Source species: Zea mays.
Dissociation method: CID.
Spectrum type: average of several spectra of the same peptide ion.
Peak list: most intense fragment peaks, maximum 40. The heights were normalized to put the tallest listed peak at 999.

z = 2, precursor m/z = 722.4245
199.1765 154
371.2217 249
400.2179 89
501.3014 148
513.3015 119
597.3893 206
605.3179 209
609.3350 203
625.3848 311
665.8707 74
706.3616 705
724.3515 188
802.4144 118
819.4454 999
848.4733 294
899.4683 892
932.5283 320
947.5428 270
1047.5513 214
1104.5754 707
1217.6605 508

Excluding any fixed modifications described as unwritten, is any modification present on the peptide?
No modifications to list.

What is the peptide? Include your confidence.
LILGDIITSVNGTK
Probability: 99%
Runners-up: n/a

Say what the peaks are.
- y8, 819.45
- y11, 1104.58
- y7, 706.36
- y12, 1217.66
- y9, 932.53
- b6, 625.38
- y10, 1047.55
- y6, 605.32
- a6, 597.39
- y12^2, 609.34
- a2, 199.18
- y8-NH3, 802.41
- y13^2, 665.87

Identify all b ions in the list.
b6.

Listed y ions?
y6, y7, y8, y9, y10, y11, y12 and y13.

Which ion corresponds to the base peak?
The ion y8 gives the peak at m/z 819.4454; it corresponds to the last 8 residues (ITSVNGTK), charge 1+.